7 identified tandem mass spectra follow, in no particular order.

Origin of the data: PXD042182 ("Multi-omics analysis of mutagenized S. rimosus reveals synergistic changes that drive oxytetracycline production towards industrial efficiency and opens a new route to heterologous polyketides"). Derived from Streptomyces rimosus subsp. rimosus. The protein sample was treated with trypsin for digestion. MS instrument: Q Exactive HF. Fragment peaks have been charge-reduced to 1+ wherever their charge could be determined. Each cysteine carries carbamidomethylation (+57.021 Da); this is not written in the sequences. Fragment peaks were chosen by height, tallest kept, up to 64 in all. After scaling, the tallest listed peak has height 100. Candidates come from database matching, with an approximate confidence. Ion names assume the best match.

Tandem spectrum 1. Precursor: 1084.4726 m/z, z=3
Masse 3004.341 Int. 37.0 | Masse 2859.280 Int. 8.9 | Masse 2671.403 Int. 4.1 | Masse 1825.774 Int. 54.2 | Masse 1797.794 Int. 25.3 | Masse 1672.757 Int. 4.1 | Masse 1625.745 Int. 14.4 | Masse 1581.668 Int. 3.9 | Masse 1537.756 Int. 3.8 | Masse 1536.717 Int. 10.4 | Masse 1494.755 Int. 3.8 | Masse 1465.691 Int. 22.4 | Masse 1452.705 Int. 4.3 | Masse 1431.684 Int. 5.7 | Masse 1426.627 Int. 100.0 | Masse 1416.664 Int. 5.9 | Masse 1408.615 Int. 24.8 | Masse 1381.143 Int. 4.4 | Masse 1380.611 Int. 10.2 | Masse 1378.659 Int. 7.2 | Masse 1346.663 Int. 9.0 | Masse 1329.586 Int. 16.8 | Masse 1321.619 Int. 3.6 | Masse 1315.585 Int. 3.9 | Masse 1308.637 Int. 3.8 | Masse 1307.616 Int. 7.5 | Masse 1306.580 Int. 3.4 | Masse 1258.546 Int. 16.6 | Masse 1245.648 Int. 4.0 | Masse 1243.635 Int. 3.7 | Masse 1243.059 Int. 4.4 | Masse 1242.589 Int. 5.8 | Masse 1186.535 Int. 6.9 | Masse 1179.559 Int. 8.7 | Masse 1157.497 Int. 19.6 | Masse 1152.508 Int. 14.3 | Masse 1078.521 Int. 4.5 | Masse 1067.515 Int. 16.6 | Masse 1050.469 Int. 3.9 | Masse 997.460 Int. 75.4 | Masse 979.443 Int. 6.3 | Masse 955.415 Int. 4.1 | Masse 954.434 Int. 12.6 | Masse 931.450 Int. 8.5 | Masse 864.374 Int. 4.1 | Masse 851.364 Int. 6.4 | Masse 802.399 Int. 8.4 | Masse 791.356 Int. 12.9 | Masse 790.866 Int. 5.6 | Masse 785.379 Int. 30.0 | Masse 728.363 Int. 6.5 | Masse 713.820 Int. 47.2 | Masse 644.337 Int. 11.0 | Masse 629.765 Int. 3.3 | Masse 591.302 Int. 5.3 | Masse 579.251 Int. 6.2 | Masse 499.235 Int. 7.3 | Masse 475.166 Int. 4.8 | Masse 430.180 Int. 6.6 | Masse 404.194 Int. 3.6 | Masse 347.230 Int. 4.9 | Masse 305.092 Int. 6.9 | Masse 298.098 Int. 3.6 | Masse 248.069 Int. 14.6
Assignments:
248.069: b2
305.092: b3
347.230: y3
430.180: internal PATC
475.166: b5-H2O
499.235: y9(2+)
579.251: y10(2+)
591.302: y5
629.765: y11(2+)
713.820: y13(2+)
728.363: y6
785.379: y7
979.443: y9-H2O
997.460: y9
1050.469: y20(2+)
1152.508: b10
1157.497: y10
1258.546: y11
1306.580: y24(2+)
1329.586: y12
1380.611: b12
1408.615: y13-H2O
1426.627: y13
1797.794: a17
1825.774: b17
3004.341: y28
Matches:
* SCGSTFELNRPMAESSAPATCPDGHEDTVK: 90%
Formula: C132H207N39O51S3 | Backbone bonds with an ion: 14 of 29 | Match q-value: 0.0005 | Order taken from the database: S1-C2, S4-F6, E7-R10, P11-M12, A13-A17, P22-D23, E26-D27, T28-K30

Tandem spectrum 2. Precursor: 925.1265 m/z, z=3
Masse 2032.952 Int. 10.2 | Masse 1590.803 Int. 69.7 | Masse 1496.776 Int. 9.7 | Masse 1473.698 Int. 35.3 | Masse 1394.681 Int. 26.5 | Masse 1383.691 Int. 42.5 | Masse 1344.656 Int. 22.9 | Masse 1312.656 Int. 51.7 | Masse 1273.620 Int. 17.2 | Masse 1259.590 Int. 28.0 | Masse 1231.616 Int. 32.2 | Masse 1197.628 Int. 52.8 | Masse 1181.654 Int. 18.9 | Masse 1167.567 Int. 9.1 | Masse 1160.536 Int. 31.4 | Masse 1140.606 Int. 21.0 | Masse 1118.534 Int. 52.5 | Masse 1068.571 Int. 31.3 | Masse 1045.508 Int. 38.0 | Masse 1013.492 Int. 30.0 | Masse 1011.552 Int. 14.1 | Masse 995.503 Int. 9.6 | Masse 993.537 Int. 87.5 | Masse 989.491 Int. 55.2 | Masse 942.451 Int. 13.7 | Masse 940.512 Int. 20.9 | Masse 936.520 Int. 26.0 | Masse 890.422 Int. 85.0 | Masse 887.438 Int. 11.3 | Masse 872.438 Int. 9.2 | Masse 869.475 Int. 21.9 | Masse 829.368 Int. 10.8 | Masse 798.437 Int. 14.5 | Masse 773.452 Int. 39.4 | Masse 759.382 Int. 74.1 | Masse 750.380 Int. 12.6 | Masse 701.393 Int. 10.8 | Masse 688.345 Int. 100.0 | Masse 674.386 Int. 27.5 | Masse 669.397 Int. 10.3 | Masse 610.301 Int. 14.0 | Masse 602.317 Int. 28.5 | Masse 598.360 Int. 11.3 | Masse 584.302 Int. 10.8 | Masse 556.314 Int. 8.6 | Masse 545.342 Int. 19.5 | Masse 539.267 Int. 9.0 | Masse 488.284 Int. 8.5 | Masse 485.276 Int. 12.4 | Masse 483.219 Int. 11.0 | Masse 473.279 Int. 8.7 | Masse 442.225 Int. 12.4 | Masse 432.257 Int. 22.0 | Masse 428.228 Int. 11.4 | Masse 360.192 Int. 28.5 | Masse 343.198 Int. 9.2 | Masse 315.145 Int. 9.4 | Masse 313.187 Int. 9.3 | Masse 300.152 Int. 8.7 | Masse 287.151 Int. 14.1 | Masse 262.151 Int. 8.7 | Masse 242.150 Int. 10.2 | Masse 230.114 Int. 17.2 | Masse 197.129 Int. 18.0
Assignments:
230.114: a3
262.151: y2
432.257: y4
483.219: b6-H2O
545.342: y5
674.386: y6
773.452: y7
829.368: b9
872.438: y16-NH3(2+)
936.520: y8
942.451: b10
993.537: y9
1013.492: b11
1140.606: y10
1197.628: y11
1259.590: b13-H2O
1312.656: y12
1383.691: y13
1496.776: y14
Matches:
* EAGATAAQELAYTLADGFGYVELGLSR: 99%
Formula: C123H189N31O42 | Backbone bonds with an ion: 15 of 26 | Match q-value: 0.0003 | Order taken from the database: E1-E9, Y12-T13, G24-L25, S26-R27

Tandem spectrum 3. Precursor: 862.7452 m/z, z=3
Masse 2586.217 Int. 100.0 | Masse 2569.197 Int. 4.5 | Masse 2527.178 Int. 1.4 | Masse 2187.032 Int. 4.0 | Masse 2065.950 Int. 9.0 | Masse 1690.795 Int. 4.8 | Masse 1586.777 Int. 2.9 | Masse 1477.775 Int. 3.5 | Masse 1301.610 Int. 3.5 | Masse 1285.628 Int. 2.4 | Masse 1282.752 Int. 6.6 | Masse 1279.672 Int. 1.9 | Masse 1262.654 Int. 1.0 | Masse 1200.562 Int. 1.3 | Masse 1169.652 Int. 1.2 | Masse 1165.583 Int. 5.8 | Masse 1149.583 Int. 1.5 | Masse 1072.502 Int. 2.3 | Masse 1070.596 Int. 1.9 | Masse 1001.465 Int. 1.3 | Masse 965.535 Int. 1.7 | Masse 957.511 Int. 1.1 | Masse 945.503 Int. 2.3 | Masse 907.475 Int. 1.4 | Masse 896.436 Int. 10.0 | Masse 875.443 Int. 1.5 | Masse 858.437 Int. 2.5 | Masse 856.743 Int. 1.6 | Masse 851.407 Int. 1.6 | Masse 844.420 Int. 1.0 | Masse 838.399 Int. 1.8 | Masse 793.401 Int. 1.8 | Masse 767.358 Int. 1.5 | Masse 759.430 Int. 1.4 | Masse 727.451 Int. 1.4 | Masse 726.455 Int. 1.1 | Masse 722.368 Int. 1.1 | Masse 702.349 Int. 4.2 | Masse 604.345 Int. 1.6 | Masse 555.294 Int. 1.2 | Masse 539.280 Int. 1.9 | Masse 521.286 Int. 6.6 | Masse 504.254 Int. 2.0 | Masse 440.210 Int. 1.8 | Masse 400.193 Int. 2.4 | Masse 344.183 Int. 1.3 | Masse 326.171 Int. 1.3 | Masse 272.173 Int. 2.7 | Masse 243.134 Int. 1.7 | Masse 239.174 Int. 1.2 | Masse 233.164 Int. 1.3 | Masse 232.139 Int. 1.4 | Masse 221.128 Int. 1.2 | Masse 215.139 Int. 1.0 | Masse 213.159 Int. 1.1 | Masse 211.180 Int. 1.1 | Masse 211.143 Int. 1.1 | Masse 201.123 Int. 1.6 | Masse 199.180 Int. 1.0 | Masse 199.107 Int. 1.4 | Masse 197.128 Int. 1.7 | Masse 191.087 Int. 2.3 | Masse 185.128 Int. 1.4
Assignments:
326.171: internal LET-H2O
344.183: internal LET
400.193: b3
440.210: b7-NH3(2+)
504.254: y5-NH3
521.286: y5
539.280: b4-NH3
722.368: b12(2+)
767.358: y7
793.401: b14(2+)
838.399: y8
856.743: precursor-H2O(3+)
896.436: b7
1001.465: y9
1072.502: y10
1200.562: y12
1285.628: b10
1301.610: y13
1690.795: y16
2065.950: b18
2187.032: y20
Matches:
* RQDRPQDFLETGAAYAMDAAGFR: 90%
Formula: C111H168N34O36S | Backbone bonds with an ion: 10 of 22 | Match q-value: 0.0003 | Order taken from the database: R1-D3, R4-D7, F8-E10, M17-D18, A19-R23

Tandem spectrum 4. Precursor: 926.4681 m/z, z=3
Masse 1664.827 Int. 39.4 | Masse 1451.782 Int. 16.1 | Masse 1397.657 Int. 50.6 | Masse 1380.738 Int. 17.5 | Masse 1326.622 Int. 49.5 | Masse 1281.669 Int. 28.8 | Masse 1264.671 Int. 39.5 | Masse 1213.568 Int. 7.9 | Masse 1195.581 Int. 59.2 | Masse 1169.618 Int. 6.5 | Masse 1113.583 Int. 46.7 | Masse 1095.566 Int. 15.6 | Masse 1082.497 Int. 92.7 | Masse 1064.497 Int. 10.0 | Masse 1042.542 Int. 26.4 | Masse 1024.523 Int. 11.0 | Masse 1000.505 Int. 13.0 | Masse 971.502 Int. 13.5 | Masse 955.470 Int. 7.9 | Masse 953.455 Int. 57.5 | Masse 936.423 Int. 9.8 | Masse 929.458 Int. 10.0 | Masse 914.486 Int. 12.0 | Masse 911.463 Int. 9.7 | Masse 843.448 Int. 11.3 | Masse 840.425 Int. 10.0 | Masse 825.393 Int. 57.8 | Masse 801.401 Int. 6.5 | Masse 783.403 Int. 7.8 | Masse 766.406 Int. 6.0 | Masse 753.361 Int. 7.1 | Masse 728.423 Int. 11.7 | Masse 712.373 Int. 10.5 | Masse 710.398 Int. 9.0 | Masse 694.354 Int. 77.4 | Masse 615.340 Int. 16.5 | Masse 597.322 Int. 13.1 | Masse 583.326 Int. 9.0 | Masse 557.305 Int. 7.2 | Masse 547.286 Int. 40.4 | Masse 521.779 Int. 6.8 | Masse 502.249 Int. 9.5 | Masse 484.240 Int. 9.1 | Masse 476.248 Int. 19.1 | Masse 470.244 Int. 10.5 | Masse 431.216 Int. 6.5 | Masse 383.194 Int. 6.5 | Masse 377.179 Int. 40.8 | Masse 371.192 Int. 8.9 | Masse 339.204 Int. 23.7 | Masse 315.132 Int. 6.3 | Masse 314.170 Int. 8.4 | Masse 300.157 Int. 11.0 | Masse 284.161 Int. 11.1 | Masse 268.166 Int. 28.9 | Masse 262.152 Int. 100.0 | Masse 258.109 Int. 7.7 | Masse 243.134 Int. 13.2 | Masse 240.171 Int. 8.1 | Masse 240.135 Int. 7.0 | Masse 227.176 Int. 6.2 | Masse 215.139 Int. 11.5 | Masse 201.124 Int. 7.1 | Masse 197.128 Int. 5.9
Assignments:
197.128: b2-H2O
201.124: internal SL
215.139: b2
240.135: internal AAP
243.134: internal LE
258.109: internal EQ
262.152: y2
268.166: internal PAV
284.161: b3-H2O
300.157: internal ALD
314.170: internal LEA
315.132: internal DAGA
339.204: internal APAV
371.192: internal LEQ
377.179: y3
431.216: internal TSLE
470.244: internal PAVAM
476.248: y4
547.286: y5
583.326: internal PAVAML
597.322: b6-H2O
615.340: b6
694.354: y6
728.423: b7
825.393: y7
843.448: b8
914.486: b9
936.423: y8-NH3
953.455: y8
971.502: b10
1042.542: b11
1064.497: y9-H2O
1082.497: y9
1095.566: b12-H2O
1113.583: b12
1195.581: y10
1281.669: b14
1326.622: y11
1380.738: b15
1397.657: y12
1451.782: b16
1664.827: y15
Matches:
* ITSLEALDAGAAPAVAMLEQMFAVDSR: 99%
Formula: C120H197N31O40S2 | Backbone bonds with an ion: 20 of 26 | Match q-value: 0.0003 | Order taken from the database: I1-T2, S3-A6, P13-A14, S26-R27

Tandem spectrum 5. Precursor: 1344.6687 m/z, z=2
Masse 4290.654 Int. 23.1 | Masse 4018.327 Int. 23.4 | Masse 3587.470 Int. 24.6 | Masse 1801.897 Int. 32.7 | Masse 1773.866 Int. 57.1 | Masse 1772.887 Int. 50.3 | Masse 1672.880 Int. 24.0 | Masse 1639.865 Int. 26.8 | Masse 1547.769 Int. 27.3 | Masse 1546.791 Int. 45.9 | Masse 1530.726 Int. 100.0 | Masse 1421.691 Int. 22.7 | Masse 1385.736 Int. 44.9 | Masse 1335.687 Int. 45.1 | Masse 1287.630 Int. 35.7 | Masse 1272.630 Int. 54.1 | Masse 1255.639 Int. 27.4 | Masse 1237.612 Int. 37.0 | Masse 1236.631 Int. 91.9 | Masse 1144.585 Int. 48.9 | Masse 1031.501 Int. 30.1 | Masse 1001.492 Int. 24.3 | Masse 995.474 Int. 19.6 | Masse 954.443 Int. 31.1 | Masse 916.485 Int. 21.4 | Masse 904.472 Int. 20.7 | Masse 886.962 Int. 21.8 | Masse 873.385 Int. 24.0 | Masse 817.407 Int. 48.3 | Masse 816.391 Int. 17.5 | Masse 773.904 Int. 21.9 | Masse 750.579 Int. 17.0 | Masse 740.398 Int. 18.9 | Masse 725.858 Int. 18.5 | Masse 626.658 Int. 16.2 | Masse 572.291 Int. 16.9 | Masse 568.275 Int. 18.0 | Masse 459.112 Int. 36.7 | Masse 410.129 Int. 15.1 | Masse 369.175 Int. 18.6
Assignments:
817.407: y7
916.485: y8
1031.501: y9
1144.585: y10
1255.639: y11-NH3
1272.630: y11
1385.736: y12
1672.880: y15
1772.887: b18
1801.897: y16
Matches:
* GDASGSVEALESSLLQLDVGEEVDIR: 90%
Formula: C112H186N30O46 | Backbone bonds with an ion: 8 of 25 | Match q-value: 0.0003 | Order taken from the database: G1-L10, S12-L14, G20-R26

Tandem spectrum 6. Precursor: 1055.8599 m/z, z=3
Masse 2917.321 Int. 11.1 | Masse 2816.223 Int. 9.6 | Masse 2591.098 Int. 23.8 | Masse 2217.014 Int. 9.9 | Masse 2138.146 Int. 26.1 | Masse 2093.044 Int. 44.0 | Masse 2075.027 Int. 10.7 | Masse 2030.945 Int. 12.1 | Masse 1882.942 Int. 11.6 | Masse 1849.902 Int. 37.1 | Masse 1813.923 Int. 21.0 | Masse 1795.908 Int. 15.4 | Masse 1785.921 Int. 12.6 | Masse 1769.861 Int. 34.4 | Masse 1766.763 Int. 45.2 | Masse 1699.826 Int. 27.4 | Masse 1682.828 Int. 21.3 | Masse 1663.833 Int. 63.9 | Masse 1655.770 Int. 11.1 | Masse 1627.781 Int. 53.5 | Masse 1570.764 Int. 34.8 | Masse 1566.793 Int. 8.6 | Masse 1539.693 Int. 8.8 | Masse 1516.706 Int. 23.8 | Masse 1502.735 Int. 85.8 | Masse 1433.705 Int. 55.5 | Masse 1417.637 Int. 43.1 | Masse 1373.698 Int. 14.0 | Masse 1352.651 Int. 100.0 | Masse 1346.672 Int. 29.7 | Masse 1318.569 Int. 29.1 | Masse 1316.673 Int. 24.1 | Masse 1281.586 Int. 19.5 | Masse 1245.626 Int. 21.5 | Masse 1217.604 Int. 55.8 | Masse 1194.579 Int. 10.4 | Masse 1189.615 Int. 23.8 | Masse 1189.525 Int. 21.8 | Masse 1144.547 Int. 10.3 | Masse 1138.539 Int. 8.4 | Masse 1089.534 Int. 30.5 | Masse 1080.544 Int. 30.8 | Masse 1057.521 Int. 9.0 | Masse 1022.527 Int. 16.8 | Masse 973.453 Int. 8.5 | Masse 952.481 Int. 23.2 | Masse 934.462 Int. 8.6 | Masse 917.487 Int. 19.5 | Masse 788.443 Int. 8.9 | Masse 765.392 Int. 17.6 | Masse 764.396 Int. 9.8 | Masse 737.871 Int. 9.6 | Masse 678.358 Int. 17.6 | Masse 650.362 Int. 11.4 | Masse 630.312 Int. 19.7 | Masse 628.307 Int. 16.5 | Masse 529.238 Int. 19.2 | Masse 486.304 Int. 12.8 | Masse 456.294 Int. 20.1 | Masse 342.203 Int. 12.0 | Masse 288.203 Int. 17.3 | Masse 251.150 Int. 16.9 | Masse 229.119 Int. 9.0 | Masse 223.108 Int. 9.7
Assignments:
486.304: y4
529.238: b5
628.307: b6
764.396: y6
952.481: b9
1080.544: b11
1189.615: a12
1217.604: b12
1316.673: b13
1352.651: y12
1373.698: b14
1502.735: b15
1566.793: y14
1663.833: y15
1682.828: b17-H2O
1785.921: a18
1795.908: b18-H2O
1813.923: b18
1849.902: y17
Matches:
* RGEADVPVQAGHVGEPTLPGGYVDYDLTPR: 90%
Formula: C139H213N39O46 | Backbone bonds with an ion: 12 of 29 | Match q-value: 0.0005 | Order taken from the database: R1-D5, P7-Q9, A10-G11, T17-L18, P19-D24, Y25-D26, L27-R30

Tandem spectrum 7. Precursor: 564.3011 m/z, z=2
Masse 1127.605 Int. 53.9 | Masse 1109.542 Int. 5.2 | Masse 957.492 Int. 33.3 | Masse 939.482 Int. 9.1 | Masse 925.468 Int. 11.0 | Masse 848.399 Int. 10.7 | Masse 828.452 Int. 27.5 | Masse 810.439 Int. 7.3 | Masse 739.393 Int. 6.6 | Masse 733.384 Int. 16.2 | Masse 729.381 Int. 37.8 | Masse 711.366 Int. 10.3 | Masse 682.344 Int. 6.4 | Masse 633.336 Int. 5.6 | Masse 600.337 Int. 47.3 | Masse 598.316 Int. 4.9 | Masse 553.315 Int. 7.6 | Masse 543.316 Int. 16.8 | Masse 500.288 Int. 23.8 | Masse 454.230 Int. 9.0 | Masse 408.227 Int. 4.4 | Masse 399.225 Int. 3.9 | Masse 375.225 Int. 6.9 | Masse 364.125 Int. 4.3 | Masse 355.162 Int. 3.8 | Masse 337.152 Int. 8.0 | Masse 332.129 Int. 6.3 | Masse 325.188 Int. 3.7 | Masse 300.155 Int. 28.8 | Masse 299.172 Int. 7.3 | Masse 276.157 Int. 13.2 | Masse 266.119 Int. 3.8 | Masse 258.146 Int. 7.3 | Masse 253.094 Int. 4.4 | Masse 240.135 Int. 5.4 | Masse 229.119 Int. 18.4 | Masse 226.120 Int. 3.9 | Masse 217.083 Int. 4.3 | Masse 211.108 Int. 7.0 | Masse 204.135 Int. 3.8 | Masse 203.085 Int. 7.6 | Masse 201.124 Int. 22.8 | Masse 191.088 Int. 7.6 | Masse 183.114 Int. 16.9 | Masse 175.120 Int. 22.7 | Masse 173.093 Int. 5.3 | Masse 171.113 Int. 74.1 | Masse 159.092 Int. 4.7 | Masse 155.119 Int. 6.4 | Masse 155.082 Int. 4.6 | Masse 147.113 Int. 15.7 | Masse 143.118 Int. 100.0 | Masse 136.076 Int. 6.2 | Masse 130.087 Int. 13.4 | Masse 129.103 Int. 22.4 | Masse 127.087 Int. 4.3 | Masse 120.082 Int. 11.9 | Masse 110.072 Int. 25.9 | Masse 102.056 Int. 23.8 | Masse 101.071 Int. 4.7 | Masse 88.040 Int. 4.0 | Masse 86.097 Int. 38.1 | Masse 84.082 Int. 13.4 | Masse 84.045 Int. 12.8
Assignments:
84.045: immonium E-H2O
84.082: immonium K-NH3
102.056: immonium E
127.087: internal GP-CO
129.103: y1-H2O
130.087: y1-NH3
143.118: a2
147.113: y1
155.082: internal GP
171.113: b2
201.124: internal VE-CO
211.108: internal VE-H2O
226.120: internal GPA
229.119: internal VE
258.146: y2-H2O
276.157: y2
300.155: b3
325.188: internal GPAV
355.162: internal EGPA
375.225: y3
399.225: b4
543.316: y5
600.337: y6
682.344: b7
711.366: y7-H2O
729.381: y7
810.439: y8-H2O
828.452: y8
939.482: y9-H2O
957.492: y9
1127.605: precursor
Matches:
* AVEVEGPAVEK: 99%
Formula: C49H82N12O18 | Backbone bonds with an ion: 9 of 10 | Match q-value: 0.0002 | Order taken from the database: A1-V2